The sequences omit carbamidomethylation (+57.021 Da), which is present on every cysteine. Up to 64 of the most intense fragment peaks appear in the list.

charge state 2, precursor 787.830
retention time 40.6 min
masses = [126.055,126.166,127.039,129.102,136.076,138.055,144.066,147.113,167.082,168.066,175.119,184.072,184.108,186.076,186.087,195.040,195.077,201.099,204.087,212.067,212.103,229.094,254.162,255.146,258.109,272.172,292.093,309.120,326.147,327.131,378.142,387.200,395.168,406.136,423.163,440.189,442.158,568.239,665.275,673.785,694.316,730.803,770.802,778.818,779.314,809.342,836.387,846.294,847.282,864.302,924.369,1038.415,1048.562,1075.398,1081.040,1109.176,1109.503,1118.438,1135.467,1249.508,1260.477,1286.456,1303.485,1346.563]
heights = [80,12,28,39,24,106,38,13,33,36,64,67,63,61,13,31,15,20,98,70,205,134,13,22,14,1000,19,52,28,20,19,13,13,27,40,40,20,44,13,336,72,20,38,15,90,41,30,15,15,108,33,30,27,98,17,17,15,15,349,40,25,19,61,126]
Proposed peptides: {"NNPNPNDDGSYDPR": "almost certain"}
Mods: none
Molecular formula: C63H91N21O27
Calculated monoisotopic mass: 1573.6393 Da
Intensity explained: 73%
Protein match: Pupal cuticle protein (PCP, P42852)
Species: Bombyx mori
Neutral mass: 1573.645 Da
Peak annotations: y2 272.172 | y10 1135.467 | y12++ 673.785 | internal NP 212.103 | b2 229.094 | y12 1346.563 | precursor-NH3++ 779.314 | y6 694.316 | b2-NH3 212.067 | y1 175.119 | internal NP-CO 184.108 | b12 1303.485 | b3-NH3 309.120 | y10++ 568.239 | y7 809.342 | b4 440.189 | b4-NH3 423.163 | y11 1249.508 | y8 924.369 | y9 1038.415 | b3 326.147 | imm(Y) 136.076 | y2-NH3 255.146 | internal PND 327.131 | a2 201.099 | internal PNDD 442.158 | y13++ 730.803 | b12-NH3 1286.456 | precursor-H2O++ 778.818 | y10-NH3 1118.438 | y3 387.200 | y2-H2O 254.162 | y12-NH3++ 665.275

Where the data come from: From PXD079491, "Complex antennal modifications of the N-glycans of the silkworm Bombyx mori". The sample derives from Bombyx mori. The study characterises the N-glycome and N-glycoproteome of the silkworm Bombyx mori larvae and pupae, including virus-susceptible and virus-resistant strains, and finds glucuronylated and phosphorylcholine-modified glycans. The deposited run is a HILIC-enriched tryptic glycopeptide sample used to identify which proteins carry these glycans. Protein digestion was performed with trypsin. Run on Q Exactive HF, fragmented with HCD.